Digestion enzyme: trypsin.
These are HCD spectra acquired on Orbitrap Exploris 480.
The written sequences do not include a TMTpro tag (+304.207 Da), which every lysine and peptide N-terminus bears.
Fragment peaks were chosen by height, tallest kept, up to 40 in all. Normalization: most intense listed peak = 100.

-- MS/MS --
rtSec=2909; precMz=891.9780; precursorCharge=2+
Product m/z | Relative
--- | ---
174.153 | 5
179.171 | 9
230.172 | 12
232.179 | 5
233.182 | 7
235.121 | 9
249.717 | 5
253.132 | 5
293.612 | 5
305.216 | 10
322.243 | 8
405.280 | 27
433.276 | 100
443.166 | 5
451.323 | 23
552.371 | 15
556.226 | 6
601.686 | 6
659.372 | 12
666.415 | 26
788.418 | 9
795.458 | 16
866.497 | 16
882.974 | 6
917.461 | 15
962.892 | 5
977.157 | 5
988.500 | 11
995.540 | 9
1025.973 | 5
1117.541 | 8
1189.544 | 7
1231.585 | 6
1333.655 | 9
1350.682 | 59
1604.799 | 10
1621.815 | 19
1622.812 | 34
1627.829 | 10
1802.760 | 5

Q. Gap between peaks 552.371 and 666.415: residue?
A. The gap equals 114.044 and corresponds to asparagine (N), which has a residue mass of 114.043.

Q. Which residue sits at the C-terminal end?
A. Residue: lysine (K).

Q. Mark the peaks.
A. y1 at 451.323, y2 at 552.371, y3 at 666.415, y4 at 795.458, y5 at 866.497, y6 at 995.540, y9 at 1350.682, b1 at 433.276, b3 at 659.372, b4 at 788.418, b5 at 917.461, b6 at 988.500, b7 at 1117.541, b8 at 1231.585, y9-NH3 at 1333.655, a1 at 405.280, p-H2O^2 at 882.974, internal PEEEA at 556.226, tag ion at 305.216

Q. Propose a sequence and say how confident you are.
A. QPEEEAENTK 0.99